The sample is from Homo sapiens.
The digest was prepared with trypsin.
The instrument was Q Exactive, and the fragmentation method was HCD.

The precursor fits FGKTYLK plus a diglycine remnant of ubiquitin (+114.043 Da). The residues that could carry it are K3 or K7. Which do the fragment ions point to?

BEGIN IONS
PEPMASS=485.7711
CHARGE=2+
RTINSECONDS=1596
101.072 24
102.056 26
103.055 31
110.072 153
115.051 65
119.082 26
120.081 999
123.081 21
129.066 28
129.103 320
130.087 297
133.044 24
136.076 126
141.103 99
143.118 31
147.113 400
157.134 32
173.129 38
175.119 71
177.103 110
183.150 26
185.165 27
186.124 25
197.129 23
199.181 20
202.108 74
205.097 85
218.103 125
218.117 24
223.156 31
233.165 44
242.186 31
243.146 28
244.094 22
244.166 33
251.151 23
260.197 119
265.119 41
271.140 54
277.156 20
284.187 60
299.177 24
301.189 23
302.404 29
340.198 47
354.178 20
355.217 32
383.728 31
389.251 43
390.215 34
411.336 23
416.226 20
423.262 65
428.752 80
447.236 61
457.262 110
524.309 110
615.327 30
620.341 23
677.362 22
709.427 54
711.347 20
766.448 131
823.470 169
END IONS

Modified at K3: FGK[+114.0429]TYLK. y1 at 147.113, y2 at 260.197 and y4 at 524.309 will fit K3 but will not fit K7.

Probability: 99%
Fragment annotation:
* 120.081 = immonium F
* 129.103 = y1-H2O
* 130.087 = y1-NH3
* 136.076 = immonium Y
* 147.113 = y1
* 177.103 = a2
* 205.097 = b2
* 242.186 = y2-H2O
* 260.197 = y2
* 265.119 = internal-TY
* 277.156 = internal-YL
* 383.728 = y5(2+)
* 423.262 = y3
* 447.236 = b3
* 524.309 = y4
* 620.341 = internal-K[+114.0429]TYL
* 711.347 = b5
* 766.448 = y5
* 823.470 = y6